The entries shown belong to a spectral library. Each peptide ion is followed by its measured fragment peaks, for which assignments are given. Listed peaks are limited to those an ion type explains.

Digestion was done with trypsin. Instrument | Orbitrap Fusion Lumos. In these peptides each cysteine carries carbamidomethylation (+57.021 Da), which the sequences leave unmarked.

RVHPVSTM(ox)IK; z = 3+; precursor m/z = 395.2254
BEGIN PEAKS
104.053 Th / 0.041 immonium M
110.071 Th / 0.191 immonium H
112.087 Th / 0.078 immonium R-NH3
120.081 Th / 0.123 b(2)-NH3++
129.102 Th / 0.521 y(1)-H2O
130.086 Th / 0.187 y(1)-NH3
147.113 Th / 0.199 y(1)
228.182 Th / 0.094 a(2)
245.647 Th / 0.060 b(4)++
256.176 Th / 0.136 b(2)
260.196 Th / 0.073 y(2)
284.160 Th / 0.034 internal-PVS
318.111 Th / 0.039 internal-STM(ox)-H2O
336.122 Th / 0.063 internal-STM(ox)
343.233 Th / 0.050 y(3)-CH4SO
365.240 Th / 0.330 a(3)
375.225 Th / 0.117 b(3)-H2O
376.210 Th / 0.053 b(3)-NH3
385.207 Th / 0.042 internal-PVST
393.235 Th / 1.000 b(3)
407.232 Th / 0.056 y(3)
444.281 Th / 0.038 y(4)-CH4SO
508.278 Th / 0.049 y(4)
531.314 Th / 0.410 y(5)-CH4SO
561.361 Th / 0.471 a(5)
589.355 Th / 0.140 b(5)
595.311 Th / 0.331 y(5)
630.381 Th / 0.183 y(6)-CH4SO
658.378 Th / 0.066 b(6)-H2O
676.387 Th / 0.058 b(6)
694.379 Th / 0.152 y(6)
727.435 Th / 0.163 y(7)-CH4SO
759.426 Th / 0.164 b(7)-H2O
791.430 Th / 0.071 y(7)
860.471 Th / 0.028 b(8)-CH4SO
END PEAKS
Chance of being right: 0.99

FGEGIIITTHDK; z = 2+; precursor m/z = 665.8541
BEGIN PEAKS
102.054 Th / 0.063 immonium E
110.071 Th / 0.180 immonium H
120.081 Th / 0.395 immonium F
129.101 Th / 0.056 y(1)-H2O
177.102 Th / 0.099 a(2)
187.070 Th / 0.126 internal-GE
205.097 Th / 0.312 b(2)
239.112 Th / 0.048 internal-TH
244.093 Th / 0.157 internal-GEG
253.092 Th / 0.075 internal-HD
262.142 Th / 0.071 y(2)
300.153 Th / 0.044 internal-EGI
334.138 Th / 0.116 b(3)
357.177 Th / 0.091 internal-GEGI
391.161 Th / 0.221 b(4)
399.198 Th / 0.254 y(3)
476.248 Th / 0.334 a(5)
500.246 Th / 0.187 y(4)
504.243 Th / 0.060 b(5)
601.292 Th / 0.420 y(5)
714.378 Th / 0.526 y(6)
809.451 Th / 0.053 y(7)-H2O
827.460 Th / 1.000 y(7)
940.544 Th / 0.137 y(8)
997.567 Th / 0.385 y(9)
1126.611 Th / 0.082 y(10)
1183.621 Th / 0.164 y(11)
END PEAKS
Chance of being right: 0.99